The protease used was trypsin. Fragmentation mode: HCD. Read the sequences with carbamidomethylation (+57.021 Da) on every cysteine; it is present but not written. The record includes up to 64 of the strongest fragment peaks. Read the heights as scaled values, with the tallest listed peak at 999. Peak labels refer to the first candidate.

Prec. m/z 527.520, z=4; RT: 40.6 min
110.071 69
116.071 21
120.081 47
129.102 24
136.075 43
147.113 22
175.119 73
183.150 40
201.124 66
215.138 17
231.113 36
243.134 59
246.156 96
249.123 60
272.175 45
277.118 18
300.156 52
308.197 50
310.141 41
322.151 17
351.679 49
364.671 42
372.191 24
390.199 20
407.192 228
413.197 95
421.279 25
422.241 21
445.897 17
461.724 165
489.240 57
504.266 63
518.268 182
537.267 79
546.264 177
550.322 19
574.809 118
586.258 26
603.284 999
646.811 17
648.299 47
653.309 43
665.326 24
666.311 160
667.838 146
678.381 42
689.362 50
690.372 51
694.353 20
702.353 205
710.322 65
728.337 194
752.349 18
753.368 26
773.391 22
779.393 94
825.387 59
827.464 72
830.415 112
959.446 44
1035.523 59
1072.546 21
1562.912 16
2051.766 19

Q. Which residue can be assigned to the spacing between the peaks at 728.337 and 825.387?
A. Difference 97.050, in line with proline (P) (residue mass 97.053).

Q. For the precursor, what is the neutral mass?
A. Neutral mass = 4 × (m/z − 1.00728) = 2106.051 Da.

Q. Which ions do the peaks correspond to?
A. 175.119 = y1 | 246.156 = y2 | 489.240 = y4 | 546.264 = y5 | 603.284 = y6 | 702.353 = y7 | 351.679 = y7^2 | 773.391 = y8 | 830.415 = y9 | 959.446 = y10 | 1072.546 = y11 | 690.372 = y14^2 | 322.151 = b3 | 728.337 = b7 | 364.671 = b7^2 | 825.387 = b8 | 413.197 = b8^2 | 461.724 = b9^2 | 1035.523 = b10 | 518.268 = b10^2 | 574.809 = b11^2 | 667.838 = b13^2 | 586.258 = y6-NH3 | 407.192 = y9-NH3^2 | 710.322 = b7-H2O | 694.353 = b14-H2O^2 | 215.138 = internal LE-CO | 243.134 = internal LE | 300.156 = internal LEG | 308.197 = internal PPI | 310.141 = internal PPD | 421.279 = internal PPIL | 550.322 = internal PPILE | 110.071 = H immonium

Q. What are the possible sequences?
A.
- PSHPPPDPPILEGAVGGNEAR (very strong, 99%)

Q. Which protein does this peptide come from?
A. GTPase-activating protein and VPS9 domain-containing protein 1 (GAPVD1, Q14C86), residues 850 to 870.

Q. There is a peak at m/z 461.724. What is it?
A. The signal at m/z 461.724 is annotated b9^2: the first 9 residues (PSHPPPDPP), charge 2+.

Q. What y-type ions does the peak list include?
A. y1, y2, y4, y5, y6, y7, y8, y9, y10, y11 and y14.